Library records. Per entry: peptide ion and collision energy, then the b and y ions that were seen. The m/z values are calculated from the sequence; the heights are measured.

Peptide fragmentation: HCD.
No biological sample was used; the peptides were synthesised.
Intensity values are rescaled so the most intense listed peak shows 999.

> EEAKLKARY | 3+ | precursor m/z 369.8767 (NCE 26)
778.493 (20) = y6 | 650.398 (519) = y5 | 537.314 (519) = y4 | 489.790 (120) = y8++ | 463.775 (170) = b8++
425.269 (719) = y7++ | 409.219 (999) = y3 | 389.750 (310) = y6++ | 338.182 (70) = y2 | 325.703 (170) = y5++
269.161 (80) = y4++ | 205.113 (20) = y3++ | 182.081 (20) = y1

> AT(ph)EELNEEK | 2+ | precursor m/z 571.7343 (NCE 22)
1071.424 (60) = y8 | 996.356 (80) = b8 | 890.410 (999) = y7 | 867.313 (110) = b7 | 761.368 (809) = y6
738.271 (100) = b6 | 632.325 (649) = y5 | 624.228 (80) = b5 | 536.216 (70) = y8++ | 519.241 (669) = y4
511.144 (280) = b4 | 445.709 (140) = y7++ | 405.198 (220) = y3 | 382.101 (90) = b3 | 276.155 (330) = y2
253.058 (400) = b2 | 147.113 (160) = y1

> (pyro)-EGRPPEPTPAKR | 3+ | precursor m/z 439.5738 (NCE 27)
846.410 (60) = b8 | 669.404 (210) = y6 | 648.310 (709) = b6 | 572.352 (70) = y5 | 496.780 (20) = y9++
471.304 (999) = y4 | 423.709 (90) = b8++ | 422.215 (230) = b4 | 374.251 (50) = y3 | 373.185 (40) = b7++
335.206 (310) = y6++ | 325.162 (190) = b3 | 324.659 (120) = b6++ | 303.214 (20) = y2 | 286.679 (10) = y5++
260.137 (50) = b5++ | 236.156 (350) = y4++ | 175.119 (50) = y1

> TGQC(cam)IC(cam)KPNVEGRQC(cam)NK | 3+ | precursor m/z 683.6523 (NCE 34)
1201.574 (999) = y10 | 1104.521 (150) = y9 | 974.451 (130) = y16++ | 891.410 (270) = y7 | 881.911 (599) = y14++
801.896 (280) = y13++ | 762.368 (290) = y6 | 745.354 (629) = y12++ | 665.338 (310) = y11++ | 644.295 (110) = b11++
601.291 (450) = y10++ | 495.743 (100) = y8++ | 447.166 (170) = b4 | 381.687 (160) = y6++ | 287.135 (250) = b3
159.076 (250) = b2 | 147.113 (290) = y1 | 131.081 (150) = y2++

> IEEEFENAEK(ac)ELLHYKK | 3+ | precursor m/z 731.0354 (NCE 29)
1414.769 (80) = y11 | 1300.726 (70) = y10 | 1229.689 (90) = y9 | 1100.646 (110) = y8 | 1039.507 (529) = y16++
974.986 (999) = y15++ | 930.541 (100) = y7 | 910.465 (310) = y14++ | 845.944 (420) = y13++ | 801.498 (80) = y6
772.409 (300) = y12++ | 707.888 (210) = y11++ | 688.414 (100) = y5 | 650.867 (70) = y10++ | 615.348 (30) = y9++
575.330 (200) = y4 | 501.219 (30) = b4 | 438.271 (130) = y3 | 372.177 (70) = b3 | 275.208 (100) = y2
243.134 (529) = b2 | 147.113 (120) = y1

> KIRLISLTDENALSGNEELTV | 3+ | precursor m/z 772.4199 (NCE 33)
1467.853 (40) = b13 | 1354.769 (50) = b12 | 1283.732 (30) = b11 | 1169.689 (30) = b10 | 1049.063 (80) = b19++
1040.646 (80) = b9 | 992.521 (330) = b18++ | 928.000 (230) = b17++ | 925.619 (40) = b8 | 863.478 (170) = b16++
824.572 (60) = b7 | 806.457 (40) = b15++ | 777.946 (110) = b14++ | 734.430 (220) = b13++ | 711.488 (20) = b6
677.888 (390) = b12++ | 642.370 (210) = b11++ | 624.456 (90) = b5 | 585.348 (80) = b10++ | 520.827 (130) = b9++
511.371 (20) = b4 | 463.313 (30) = b8++ | 412.789 (20) = b7++ | 332.218 (20) = y3 | 242.186 (20) = b2
219.134 (999) = y2 | 118.086 (240) = y1

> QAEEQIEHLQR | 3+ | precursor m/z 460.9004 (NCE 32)
923.506 (70) = y7 | 795.447 (290) = y6 | 682.363 (809) = y5 | 626.818 (70) = y10++ | 591.299 (190) = y9++
553.320 (999) = y4 | 526.778 (140) = y8++ | 462.257 (100) = y7++ | 416.262 (669) = y3 | 398.227 (260) = y6++
341.685 (180) = y5++ | 303.178 (320) = y2 | 277.164 (569) = y4++ | 200.103 (40) = b2 | 175.119 (430) = y1

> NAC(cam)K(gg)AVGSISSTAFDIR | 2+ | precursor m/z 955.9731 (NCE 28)
1565.828 (60) = y14 | 1323.690 (420) = y13 | 1252.653 (470) = y12 | 1153.585 (999) = y11 | 1096.563 (210) = y10
1015.499 (80) = b9 | 1009.531 (120) = y9 | 902.415 (70) = b8 | 898.952 (170) = y16++ | 896.447 (350) = y8
863.433 (160) = y15++ | 809.415 (90) = y7 | 783.418 (80) = y14++ | 758.361 (240) = b6 | 722.383 (80) = y6
659.293 (180) = b5 | 621.336 (70) = y5 | 588.256 (90) = b4 | 550.298 (50) = y4 | 403.230 (70) = y3
346.118 (110) = b3 | 288.203 (290) = y2 | 186.087 (30) = b2 | 175.119 (60) = y1

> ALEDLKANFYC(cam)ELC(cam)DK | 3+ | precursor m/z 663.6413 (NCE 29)
1447.634 (30) = y11 | 1319.539 (310) = y10 | 1248.502 (200) = y9 | 1165.589 (30) = b10 | 1134.459 (150) = y8
1002.525 (230) = b9 | 987.391 (350) = y7 | 959.440 (50) = y15++ | 902.898 (999) = y14++ | 855.457 (160) = b8
838.376 (360) = y13++ | 824.328 (839) = y6 | 784.377 (20) = b13++ | 780.863 (380) = y12++ | 741.414 (30) = b7
724.321 (270) = y11++ | 670.377 (30) = b6 | 664.297 (370) = y5 | 567.733 (10) = y8++ | 542.282 (60) = b5
535.254 (300) = y4 | 501.766 (20) = b9++ | 494.199 (60) = y7++ | 429.198 (70) = b4 | 422.170 (320) = y3
412.667 (110) = y6++ | 314.171 (30) = b3 | 262.140 (110) = y2 | 185.128 (599) = b2 | 147.113 (100) = y1